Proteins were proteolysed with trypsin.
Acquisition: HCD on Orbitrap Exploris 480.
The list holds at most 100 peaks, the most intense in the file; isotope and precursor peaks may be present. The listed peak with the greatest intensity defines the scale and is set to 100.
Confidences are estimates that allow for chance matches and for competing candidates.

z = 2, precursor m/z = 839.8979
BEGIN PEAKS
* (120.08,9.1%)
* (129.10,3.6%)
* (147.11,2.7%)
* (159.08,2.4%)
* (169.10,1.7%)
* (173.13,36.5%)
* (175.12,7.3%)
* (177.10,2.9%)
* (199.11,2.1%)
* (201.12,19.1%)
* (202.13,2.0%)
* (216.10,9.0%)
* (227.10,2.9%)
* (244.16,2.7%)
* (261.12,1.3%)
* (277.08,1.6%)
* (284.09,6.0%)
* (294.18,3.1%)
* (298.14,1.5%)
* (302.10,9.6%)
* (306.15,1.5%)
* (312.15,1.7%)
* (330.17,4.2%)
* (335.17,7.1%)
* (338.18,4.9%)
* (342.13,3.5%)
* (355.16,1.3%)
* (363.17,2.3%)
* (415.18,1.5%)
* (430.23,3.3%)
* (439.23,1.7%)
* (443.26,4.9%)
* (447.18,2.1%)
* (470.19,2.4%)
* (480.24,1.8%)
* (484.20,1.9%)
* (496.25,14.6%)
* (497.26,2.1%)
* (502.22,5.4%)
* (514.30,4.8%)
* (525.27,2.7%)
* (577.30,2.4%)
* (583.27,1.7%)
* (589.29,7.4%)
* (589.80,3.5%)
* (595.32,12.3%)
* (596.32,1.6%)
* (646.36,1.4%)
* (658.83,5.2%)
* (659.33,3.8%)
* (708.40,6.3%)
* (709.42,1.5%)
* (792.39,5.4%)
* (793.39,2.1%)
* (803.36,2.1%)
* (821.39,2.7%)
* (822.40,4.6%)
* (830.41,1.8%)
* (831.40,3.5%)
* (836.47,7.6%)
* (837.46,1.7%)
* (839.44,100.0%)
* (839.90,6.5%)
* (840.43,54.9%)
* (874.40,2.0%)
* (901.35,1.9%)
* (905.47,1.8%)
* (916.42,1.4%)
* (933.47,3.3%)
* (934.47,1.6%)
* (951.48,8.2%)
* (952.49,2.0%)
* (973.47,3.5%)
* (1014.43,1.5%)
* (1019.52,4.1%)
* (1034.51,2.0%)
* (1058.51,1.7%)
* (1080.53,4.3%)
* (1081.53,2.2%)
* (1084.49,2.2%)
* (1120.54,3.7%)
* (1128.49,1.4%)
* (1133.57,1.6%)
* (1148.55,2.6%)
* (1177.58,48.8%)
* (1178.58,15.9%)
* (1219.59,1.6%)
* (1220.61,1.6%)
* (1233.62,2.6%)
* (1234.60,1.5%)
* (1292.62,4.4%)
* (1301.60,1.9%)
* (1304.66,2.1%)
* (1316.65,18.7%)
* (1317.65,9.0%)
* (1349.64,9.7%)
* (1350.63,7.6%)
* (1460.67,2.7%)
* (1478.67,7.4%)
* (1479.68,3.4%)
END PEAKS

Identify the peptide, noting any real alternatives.
SIEGDPEDQIVGTYR - 99%

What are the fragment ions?
y1 +R (175.12), y2 +Y (338.18), y3 +T (439.23), y4 +G (496.25), y5 +V (595.32), y6 +I (708.40), y7 +Q (836.47), y8 +D (951.48), y9 +E (1080.53), y10 +P (1177.58), y10^2 (589.29), y11 +D (1292.62), y12 +G (1349.64), y13 +E (1478.67), b2 +SI (201.12), b3 +E (330.17), b5 +GD (502.22), b10 (1084.49), y5-H2O (577.30), y8-H2O (933.47), y13-H2O (1460.67), b3-H2O (312.15), b5-H2O (484.20), a2 (173.13), p^2 (839.90), internal PE-CO (199.11), internal PE (227.10), internal EGD-H2O (284.09), internal EGD (302.10), internal DPE (342.13), internal IEGD (415.18), internal PEDQI (583.27), b2 13C (202.13), y10^2 13C (589.80), y5 13C (596.32), y8-H2O 13C (934.47), y8 13C (952.49), y9 13C (1081.53), y10 13C (1178.58), y12 13C (1350.63), y13 13C (1479.68)
Looks chimeric with: SAGFPAENIYDAPQAK, charge 2, m/z 839.91; its peaks: y1 (147.11), b2 (159.08), b3 (216.10), b4 (363.17), y4 (443.26), y5 (514.30), y7 (792.39), y8 (905.47), y9 (1019.52), y11 (1219.59), y12 (1316.65)